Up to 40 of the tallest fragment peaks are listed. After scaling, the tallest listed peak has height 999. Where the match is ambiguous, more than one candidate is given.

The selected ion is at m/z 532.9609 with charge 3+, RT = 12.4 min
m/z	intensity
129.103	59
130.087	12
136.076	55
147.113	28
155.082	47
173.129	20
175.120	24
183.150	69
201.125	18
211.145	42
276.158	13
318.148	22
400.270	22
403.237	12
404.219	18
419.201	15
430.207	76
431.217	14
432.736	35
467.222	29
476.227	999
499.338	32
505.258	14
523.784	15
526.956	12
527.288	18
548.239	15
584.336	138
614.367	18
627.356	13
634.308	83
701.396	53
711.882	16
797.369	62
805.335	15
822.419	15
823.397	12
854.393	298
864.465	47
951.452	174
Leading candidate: SRADPQAGGIEALRR (weak, 60%)
Fragment ions: y11++ at 584.336, b4 at 430.207, y1 at 175.120, parent-NH3+++ at 527.288, b14++ at 711.882, y5-NH3 at 627.356, parent-H2O+++ at 526.956

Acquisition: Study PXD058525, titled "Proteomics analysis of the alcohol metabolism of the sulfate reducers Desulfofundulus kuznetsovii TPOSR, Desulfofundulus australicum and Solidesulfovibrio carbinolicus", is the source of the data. Recorded for this sample: material: cells; genotype: wild type; treatment: electron donor: ethanol; dose: 20 mM; medium: sulfate basal medium with cobalt and vitamin B12; time: mid-exponential phase. The sample was digested using trypsin. The instrument in this experiment was Orbitrap Exploris 480; ions were fragmented by HCD.